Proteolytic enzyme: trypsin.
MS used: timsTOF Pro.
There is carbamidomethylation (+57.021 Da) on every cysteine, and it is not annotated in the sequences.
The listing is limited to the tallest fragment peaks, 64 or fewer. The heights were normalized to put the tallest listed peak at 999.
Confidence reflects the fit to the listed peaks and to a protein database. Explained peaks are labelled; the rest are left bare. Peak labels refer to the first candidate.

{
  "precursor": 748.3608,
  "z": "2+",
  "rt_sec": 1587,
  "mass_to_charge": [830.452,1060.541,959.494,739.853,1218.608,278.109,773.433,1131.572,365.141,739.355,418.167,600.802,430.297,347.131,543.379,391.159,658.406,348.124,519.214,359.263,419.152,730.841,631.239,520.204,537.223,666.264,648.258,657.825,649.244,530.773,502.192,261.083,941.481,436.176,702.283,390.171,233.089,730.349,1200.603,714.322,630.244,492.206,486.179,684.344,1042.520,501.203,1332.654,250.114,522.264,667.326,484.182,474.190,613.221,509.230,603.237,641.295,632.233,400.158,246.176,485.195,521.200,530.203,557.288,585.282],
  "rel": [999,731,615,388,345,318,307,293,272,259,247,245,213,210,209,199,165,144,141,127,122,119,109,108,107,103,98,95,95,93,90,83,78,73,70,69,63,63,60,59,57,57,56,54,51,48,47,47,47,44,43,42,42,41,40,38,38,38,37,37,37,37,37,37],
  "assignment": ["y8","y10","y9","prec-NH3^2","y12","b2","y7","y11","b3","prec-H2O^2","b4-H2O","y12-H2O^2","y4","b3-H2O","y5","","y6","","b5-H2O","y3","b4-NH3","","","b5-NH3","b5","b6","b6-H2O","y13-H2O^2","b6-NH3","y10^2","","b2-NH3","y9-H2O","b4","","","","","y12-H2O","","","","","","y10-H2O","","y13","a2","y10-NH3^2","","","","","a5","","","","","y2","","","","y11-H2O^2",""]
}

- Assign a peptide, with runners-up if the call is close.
  1. YNSATEGN(+0.98)DIALVK - very strong, 99%

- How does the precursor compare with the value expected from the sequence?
  With a calculated m/z of 748.3674, the error comes to -8.8 ppm.

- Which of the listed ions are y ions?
  y2, y3, y4, y5, y6, y7, y8, y9, y10, y11, y12 and y13.

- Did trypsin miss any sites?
  None.